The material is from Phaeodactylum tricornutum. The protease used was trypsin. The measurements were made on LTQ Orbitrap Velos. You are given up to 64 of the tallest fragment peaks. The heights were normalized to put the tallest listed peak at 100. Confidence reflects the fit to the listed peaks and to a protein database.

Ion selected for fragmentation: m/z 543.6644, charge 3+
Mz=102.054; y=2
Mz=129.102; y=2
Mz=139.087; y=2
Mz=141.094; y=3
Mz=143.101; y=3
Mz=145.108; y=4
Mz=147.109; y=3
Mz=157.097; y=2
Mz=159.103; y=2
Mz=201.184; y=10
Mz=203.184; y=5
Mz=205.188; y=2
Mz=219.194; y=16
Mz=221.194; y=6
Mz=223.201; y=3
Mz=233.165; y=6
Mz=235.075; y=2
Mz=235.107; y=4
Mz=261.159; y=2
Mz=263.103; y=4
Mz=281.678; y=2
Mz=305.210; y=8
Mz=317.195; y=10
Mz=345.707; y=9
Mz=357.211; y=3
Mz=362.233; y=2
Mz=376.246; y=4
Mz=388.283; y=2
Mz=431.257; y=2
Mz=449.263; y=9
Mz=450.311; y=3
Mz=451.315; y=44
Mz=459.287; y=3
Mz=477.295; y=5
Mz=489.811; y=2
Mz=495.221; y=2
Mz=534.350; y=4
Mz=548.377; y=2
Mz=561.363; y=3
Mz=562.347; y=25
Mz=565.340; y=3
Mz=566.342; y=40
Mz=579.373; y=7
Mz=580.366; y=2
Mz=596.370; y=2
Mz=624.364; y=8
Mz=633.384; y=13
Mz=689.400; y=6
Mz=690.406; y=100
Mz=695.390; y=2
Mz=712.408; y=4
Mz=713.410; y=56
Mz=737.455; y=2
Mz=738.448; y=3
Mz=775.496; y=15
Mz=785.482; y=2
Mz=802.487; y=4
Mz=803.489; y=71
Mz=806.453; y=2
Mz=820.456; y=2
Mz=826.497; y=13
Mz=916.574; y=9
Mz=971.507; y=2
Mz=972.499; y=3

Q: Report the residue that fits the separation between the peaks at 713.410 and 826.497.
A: The distance between the peaks is 113.087, which fits the residue mass of leucine or isoleucine (L/I), 113.084.

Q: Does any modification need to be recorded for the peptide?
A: Yes, as follows: an iTRAQ 8-plex tag on the N-terminus and an iTRAQ 8-plex tag on K10.

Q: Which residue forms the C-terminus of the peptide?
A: Lysine, K.

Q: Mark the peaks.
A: 451.315 y1 +K[iTRAQ8plex], 566.342 y2 +D, 713.410 y3 +F, 357.211 y3 2+, 826.497 y4 +I, 362.233 b1 +[iTRAQ8plex]-G, 449.263 b2 +S, 562.347 b3 +L, 633.384 b4 +A, 690.406 b5 +G, 803.489 b6 +L, 916.574 b7 +I, 431.257 b2-H2O, 785.482 b6-H2O, 534.350 a3, 775.496 a6, 233.165 internal IF-CO, 235.107 internal FD-CO, 261.159 internal IF, 263.103 internal FD, 305.210 cleaved tag

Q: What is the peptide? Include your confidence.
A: [iTRAQ8plex]-GSLAGLIFDK[iTRAQ8plex]
Confidence: almost certain, 99%